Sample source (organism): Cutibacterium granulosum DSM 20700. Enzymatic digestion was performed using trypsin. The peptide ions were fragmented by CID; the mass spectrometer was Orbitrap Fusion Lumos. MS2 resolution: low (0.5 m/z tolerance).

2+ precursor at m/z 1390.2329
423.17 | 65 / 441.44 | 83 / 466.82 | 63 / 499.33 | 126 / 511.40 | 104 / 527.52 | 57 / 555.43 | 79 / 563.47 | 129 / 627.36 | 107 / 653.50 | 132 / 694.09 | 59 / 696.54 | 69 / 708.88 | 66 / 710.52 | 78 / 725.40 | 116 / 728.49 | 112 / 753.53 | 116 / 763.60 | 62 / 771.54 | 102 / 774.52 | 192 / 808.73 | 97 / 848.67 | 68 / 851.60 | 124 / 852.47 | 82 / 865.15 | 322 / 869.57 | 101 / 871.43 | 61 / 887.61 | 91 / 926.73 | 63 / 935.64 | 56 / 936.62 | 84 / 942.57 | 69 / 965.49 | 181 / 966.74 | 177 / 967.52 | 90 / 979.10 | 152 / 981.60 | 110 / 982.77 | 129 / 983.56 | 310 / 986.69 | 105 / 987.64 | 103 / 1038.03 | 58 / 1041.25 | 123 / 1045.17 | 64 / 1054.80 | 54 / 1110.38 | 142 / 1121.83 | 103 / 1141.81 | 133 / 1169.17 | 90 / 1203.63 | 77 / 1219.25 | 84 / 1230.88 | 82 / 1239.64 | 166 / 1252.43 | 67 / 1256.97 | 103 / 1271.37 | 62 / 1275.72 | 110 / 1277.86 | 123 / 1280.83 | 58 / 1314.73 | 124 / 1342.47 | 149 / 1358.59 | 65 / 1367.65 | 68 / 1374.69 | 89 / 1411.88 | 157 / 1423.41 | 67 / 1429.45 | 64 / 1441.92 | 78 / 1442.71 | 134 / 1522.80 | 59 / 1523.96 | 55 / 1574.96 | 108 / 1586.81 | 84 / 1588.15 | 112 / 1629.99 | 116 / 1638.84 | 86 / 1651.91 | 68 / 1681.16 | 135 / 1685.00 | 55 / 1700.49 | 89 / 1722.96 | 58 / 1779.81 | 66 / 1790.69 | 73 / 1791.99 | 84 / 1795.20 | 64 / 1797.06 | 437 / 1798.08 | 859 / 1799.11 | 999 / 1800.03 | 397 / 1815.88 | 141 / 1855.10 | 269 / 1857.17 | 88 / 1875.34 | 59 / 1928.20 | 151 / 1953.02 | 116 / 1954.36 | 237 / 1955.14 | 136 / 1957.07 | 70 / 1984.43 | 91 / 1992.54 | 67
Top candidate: TLGN(+0.98)IVIDGVPAGGEDEGVVIETIGTPR
Probability correct: 0.30
Runners-up: TLGNIVIDGVPAGGEDEGVVIETIGTPR at M+1 - 0.05
Observed mass: 2778.451 Da
Fragment matches for the leading candidate:
m/z 1141.81: y11+
m/z 1797.06: y18+
m/z 1953.02: y20+
m/z 983.56: b10+
m/z 1638.84: b17+
m/z 1795.20: b19+
m/z 869.57: y8-NH3+
m/z 965.49: b10-H2O+